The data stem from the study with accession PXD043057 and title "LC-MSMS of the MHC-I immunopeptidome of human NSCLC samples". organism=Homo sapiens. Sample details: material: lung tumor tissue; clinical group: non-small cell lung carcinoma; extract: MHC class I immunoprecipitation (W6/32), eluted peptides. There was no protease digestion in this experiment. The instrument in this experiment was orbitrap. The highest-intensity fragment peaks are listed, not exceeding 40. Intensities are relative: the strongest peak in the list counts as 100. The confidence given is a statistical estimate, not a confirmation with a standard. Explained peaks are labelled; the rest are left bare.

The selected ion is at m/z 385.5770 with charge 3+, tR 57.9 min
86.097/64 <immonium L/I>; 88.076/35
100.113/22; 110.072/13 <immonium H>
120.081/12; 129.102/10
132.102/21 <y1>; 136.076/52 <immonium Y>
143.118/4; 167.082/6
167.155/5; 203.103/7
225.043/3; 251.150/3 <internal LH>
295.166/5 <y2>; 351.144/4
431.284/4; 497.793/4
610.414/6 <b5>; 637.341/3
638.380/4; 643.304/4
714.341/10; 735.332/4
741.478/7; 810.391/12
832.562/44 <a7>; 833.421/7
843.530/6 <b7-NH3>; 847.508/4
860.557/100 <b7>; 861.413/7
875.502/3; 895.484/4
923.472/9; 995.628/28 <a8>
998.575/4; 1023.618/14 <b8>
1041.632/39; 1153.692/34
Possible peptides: {"RLLARLHYI": "90%"}
Molecular formula: C54H91N17O11
Calculated monoisotopic mass: 1153.7084 Da
Mass error: +0.7 ppm
Neutral mass: 1153.709 Da
Order not fixed by the main ion series: R1-R5, L6-H7